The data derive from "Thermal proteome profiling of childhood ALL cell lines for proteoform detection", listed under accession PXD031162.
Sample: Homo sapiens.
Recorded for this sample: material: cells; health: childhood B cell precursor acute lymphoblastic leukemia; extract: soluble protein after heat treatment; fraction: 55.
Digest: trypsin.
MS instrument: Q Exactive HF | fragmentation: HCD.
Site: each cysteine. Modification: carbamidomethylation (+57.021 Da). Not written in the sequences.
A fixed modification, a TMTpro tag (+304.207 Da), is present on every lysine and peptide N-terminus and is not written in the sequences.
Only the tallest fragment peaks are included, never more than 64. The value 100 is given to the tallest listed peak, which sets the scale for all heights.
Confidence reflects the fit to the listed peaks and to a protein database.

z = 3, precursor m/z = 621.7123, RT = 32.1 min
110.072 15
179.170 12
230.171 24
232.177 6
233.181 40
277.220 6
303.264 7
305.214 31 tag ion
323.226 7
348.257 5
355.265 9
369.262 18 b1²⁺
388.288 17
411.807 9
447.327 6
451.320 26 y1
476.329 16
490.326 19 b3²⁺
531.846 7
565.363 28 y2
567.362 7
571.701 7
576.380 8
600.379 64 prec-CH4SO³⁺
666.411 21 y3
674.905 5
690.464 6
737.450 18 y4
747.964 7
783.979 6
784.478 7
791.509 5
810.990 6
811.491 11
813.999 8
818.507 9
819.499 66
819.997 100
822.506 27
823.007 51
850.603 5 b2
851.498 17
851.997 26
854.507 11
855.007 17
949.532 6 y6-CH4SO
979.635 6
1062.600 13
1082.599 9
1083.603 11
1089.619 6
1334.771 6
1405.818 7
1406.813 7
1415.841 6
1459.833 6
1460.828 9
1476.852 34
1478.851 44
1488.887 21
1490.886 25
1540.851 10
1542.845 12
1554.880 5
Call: KLEM(ox)ATNK
Chance of being right: 90%
Taxon: Homo sapiens; Residues the ladder does not order: none